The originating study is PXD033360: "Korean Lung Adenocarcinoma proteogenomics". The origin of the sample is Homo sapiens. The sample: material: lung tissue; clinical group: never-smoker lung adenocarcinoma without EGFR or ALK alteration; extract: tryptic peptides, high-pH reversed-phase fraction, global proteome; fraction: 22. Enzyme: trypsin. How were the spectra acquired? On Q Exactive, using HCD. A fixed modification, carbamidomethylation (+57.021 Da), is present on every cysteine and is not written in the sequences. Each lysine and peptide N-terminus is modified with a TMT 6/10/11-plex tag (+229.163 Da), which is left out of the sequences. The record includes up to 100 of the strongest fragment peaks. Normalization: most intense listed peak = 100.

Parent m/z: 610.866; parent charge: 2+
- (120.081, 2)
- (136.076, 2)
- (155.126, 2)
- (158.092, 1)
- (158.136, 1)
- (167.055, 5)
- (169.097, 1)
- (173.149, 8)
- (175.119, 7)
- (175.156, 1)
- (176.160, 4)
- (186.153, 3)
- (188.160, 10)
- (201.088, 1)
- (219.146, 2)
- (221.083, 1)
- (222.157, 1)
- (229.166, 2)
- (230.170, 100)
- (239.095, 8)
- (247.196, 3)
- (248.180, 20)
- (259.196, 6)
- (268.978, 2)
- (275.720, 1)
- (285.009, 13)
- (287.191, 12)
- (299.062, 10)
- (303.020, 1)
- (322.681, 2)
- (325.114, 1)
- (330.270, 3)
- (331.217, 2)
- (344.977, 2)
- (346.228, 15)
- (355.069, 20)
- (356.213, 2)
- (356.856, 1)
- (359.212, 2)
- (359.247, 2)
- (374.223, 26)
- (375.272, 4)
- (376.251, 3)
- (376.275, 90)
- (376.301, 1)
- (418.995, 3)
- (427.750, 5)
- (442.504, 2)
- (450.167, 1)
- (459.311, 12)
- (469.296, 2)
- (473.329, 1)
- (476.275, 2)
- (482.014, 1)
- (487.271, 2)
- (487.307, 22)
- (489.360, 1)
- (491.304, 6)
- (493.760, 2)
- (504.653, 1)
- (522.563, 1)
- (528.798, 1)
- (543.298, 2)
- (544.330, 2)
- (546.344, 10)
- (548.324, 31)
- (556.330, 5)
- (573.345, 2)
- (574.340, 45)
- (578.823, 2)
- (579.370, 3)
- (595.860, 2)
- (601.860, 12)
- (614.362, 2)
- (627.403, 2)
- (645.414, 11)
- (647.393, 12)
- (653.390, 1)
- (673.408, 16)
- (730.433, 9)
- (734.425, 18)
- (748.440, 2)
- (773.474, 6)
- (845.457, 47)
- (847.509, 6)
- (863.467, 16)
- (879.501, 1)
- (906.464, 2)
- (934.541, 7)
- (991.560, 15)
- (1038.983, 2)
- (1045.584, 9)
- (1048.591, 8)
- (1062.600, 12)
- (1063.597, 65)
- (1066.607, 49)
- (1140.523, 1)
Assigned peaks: 376.275 [y1 +K], 491.304 [y2 +D], 548.324 [y3 +G], 647.393 [y4 +V], 734.425 [y5 +S], 847.509 [y6 +L], 934.541 [y7 +S], 287.191 [b1 +G], 374.223 [b2 +S], 487.307 [b3 +L], 574.340 [b4 +S], 673.408 [b5 +V], 730.433 [b6 +G], 845.457 [b7 +D], 359.247 [y1-NH3], 356.213 [b2-H2O], 469.296 [b3-H2O], 556.330 [b4-H2O], 259.196 [a1], 346.228 [a2], 459.311 [a3], 546.344 [a4], 645.414 [a5], 601.860 [precursor-H2O^2+], 230.170 [whole tag]
Best candidate: GSLSVGDK (99%)
Elemental formula: C47[13C]8H95N11[15N]2O17
Calculated monoisotopic mass: 1219.7178 Da
Backbone bonds with an ion: 7 of 7
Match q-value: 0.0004
Protein: Prostacyclin synthase (PTGIS, Q16647)
Organism: Homo sapiens
Precursor neutral mass: 1219.717 Da
Order not fixed by the main ion series: none